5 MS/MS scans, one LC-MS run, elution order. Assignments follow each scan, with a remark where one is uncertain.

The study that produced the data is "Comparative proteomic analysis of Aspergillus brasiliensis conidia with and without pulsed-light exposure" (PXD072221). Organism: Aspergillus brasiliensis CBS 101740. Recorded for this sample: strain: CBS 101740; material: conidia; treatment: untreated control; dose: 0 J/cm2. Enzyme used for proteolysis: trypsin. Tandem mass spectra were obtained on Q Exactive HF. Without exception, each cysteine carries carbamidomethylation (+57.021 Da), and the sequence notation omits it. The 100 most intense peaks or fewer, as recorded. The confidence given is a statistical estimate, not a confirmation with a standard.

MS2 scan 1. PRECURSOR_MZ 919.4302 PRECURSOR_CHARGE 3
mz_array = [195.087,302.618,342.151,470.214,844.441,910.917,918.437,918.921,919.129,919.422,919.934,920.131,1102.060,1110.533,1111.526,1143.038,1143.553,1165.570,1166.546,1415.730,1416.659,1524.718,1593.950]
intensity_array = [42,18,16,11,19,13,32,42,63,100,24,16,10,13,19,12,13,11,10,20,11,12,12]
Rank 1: GHFQPIGGSWVEHDTN[+0.9840]M[+15.9949]PSGESLVR via the M+2 peak [very low]; else GHFQPIGGSWVEHDTNM[+15.9949]PSGESLVR via the M+3 peak [very low]
The 1 Da shift has two readings: isotope or deamidation.
Marked peaks (best match):
195.087,b2
844.441,y8
342.151,b3
1143.038,y21 2+
470.214,b4

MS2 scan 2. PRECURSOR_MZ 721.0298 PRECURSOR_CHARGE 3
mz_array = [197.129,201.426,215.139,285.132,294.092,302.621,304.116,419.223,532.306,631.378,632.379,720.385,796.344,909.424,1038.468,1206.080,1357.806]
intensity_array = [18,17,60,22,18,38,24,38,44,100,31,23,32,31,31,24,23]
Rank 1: ELNAFHMTENNNIVINSAK via the M+2 peak [low]
Marked peaks:
631.378,y6
215.139,a2
532.306,y5
419.223,y4
632.379,y6 13C
285.132,FH internal

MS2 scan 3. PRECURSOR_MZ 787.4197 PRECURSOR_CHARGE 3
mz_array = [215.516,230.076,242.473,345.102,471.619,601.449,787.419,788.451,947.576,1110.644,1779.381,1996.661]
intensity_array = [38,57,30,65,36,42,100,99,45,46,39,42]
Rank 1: NDDLPGLAGPGLEYPTIHKPVR via the M+1 peak [low]
Marked peaks:
345.102,b3
230.076,b2
1110.644,y9
947.576,y8

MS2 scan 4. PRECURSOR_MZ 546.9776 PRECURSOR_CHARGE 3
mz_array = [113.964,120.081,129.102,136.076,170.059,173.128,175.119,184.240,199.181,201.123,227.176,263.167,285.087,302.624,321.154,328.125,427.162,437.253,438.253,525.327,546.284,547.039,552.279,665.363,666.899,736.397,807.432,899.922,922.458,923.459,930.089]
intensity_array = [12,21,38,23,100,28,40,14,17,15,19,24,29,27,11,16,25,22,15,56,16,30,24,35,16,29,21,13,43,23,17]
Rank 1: LLLNLIGM[+15.9949]NDPPRR via the M+1 peak [very low]
Marked peaks:
525.327,y4
175.119,y1
736.397,y6-H2O
263.167,y4 2+
227.176,b2
199.181,a2

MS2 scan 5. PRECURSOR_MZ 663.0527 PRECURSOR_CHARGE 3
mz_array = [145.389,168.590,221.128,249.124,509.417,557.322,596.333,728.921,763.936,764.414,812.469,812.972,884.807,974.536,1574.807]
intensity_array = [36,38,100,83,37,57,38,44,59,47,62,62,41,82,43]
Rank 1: TFLPATAGLPPLVNYVRR via the M+2 peak [low]
Marked peaks:
221.128,a2
249.124,b2
812.972,y15 2+ 13C
812.469,y15 2+
763.936,y14 2+
557.322,y9 2+